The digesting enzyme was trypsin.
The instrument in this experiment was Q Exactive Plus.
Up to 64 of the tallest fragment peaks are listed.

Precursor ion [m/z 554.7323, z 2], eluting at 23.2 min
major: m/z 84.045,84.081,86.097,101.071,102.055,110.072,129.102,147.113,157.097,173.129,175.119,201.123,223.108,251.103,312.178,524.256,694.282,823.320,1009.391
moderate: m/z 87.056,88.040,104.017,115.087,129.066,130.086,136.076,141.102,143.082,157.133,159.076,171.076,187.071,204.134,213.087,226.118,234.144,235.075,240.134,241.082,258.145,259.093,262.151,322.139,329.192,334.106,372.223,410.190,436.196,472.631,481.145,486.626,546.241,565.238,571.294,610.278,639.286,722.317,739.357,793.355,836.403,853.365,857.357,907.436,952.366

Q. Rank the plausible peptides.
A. VGEEEEC[+71.0371]SR, probable, 90%

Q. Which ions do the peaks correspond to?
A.
  129.102 a2
  175.119 y1
  102.055 imm. E
  1009.391 y8
  84.045 imm. E-18
  694.282 y5
  823.320 y6
  157.097 b2
  565.238 y4
  436.196 y3
  258.145 a3
  262.151 y2
  952.366 y7

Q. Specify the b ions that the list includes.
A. b2.

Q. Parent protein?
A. Myosin-14 (Myh14, Q6URW6), residues 952 to 960.

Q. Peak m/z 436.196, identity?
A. m/z 436.196 is labelled y3, which refers to the last 3 residues (CSR), charge 1+.